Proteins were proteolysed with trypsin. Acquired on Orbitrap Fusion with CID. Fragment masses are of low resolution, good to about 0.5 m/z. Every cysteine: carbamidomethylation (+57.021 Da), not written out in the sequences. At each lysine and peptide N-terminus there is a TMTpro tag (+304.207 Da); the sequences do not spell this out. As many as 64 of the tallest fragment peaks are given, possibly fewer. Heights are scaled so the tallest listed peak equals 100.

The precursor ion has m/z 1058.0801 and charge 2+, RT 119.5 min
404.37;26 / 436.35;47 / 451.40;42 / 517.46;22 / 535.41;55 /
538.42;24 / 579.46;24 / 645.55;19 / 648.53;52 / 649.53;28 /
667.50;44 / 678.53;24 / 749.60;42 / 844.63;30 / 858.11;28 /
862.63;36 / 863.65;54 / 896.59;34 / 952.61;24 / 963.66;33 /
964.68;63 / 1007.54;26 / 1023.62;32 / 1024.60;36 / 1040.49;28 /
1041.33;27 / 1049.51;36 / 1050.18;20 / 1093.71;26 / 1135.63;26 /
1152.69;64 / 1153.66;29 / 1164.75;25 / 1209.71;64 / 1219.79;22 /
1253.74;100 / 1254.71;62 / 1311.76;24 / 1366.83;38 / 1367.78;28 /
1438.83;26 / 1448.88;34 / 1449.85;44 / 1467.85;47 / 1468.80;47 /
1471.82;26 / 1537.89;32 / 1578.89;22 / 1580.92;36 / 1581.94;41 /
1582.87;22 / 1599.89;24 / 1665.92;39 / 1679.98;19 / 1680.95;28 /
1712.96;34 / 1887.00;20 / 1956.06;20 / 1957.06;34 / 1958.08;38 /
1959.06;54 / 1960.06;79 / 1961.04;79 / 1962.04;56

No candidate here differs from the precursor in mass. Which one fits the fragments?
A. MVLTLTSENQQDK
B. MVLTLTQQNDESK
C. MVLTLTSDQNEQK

Answer: B (MVLTLTQQNDESK).

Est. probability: 99%
Identified fragments:
436.35	b1
451.40	y1
517.46	b2-H2O
535.41	b2
538.42	y2
648.53	b3
649.53	b3 iso1
667.50	y3
749.60	b4
844.63	b5-H2O
862.63	b5
896.59	y5
963.66	b6
1007.54	y6-NH3
1024.60	y6
1049.51	precursor-H2O^2+
1135.63	y7-NH3
1152.69	y7
1153.66	y7 iso1
1219.79	b8
1253.74	y8
1254.71	y8 iso1
1366.83	y9
1367.78	y9 iso1
1448.88	b10
1467.85	y10
1468.80	y10 iso1
1580.92	y11
1581.94	y11 iso1
1679.98	y12